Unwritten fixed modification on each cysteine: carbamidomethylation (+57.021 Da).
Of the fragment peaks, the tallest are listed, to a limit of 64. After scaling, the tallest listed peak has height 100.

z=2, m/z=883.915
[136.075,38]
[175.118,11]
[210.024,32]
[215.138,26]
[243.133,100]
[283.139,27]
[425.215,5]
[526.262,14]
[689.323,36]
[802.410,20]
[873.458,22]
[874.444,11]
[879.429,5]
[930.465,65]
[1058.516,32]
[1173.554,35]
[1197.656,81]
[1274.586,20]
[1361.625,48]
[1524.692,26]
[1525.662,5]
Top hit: IEYSTDQGALYTSYR [firm]
Modifications: none | Organism: Pseudomonas putida
Assigned peaks: imm. Y 136.075 | y1 175.118 | a2 215.138 | b2 243.133 | y3 425.215 | y4 526.262 | y5 689.323 | y6 802.410 | y7 873.458 | y8 930.465 | y9 1058.516 | y10 1173.554 | y11 1274.586 | y12 1361.625 | y13 1524.692

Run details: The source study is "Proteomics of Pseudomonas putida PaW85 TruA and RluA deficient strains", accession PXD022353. In terms of species, the sample is from Pseudomonas putida KT2440. The sample: strain: PaW85 (KT2440 isogenic); material: whole cells; genotype: rluA deletion; medium: M9 glucose + casamino acids; time: mid-log phase. Cleaved with trypsin. Mass spectrometer used: LTQ Orbitrap XL.